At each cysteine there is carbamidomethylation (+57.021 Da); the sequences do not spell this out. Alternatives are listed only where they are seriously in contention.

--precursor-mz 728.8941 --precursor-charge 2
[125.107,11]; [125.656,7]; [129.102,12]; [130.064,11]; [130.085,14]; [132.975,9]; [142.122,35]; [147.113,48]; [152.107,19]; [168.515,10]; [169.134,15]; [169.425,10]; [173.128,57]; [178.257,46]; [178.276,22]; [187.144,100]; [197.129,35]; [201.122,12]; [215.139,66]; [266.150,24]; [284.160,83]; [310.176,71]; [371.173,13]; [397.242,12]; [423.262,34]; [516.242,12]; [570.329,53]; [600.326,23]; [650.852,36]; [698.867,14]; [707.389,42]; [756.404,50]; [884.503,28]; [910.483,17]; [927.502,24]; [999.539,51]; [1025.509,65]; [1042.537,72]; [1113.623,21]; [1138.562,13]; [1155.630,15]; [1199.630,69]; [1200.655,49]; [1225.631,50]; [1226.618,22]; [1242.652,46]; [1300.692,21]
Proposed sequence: LTSIDK(carb)WFLYK, 0.90
Elemental formula: C71H105N15O18 | Mass error: -1.8 ppm | Explained intensity: 60% | Bond coverage: 9 of 10 | Taxon: Mus musculus | Order not shown by the fragments: L1-T2
Annotation:
147.113: y1
310.176: y2
423.262: y3
570.329: y4
756.404: y5
927.502: y6
1042.537: y7
1155.630: y8
1242.652: y9
215.139: b2
129.102: y1-H2O
130.085: y1-NH3
910.483: y6-NH3
1025.509: y7-NH3
1225.631: y9-NH3
197.129: b2-H2O
284.160: b3-H2O
397.242: b4-H2O
187.144: a2
173.128: int(SI-CO)
201.122: int(SI)

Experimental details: The sample originates from Mus musculus. The sample: material: liver; time: adult; extract: 80S ribosome (monosome) proteins. Protein cleavage by trypsin. Instrument and fragmentation method: Orbitrap Fusion Lumos, HCD.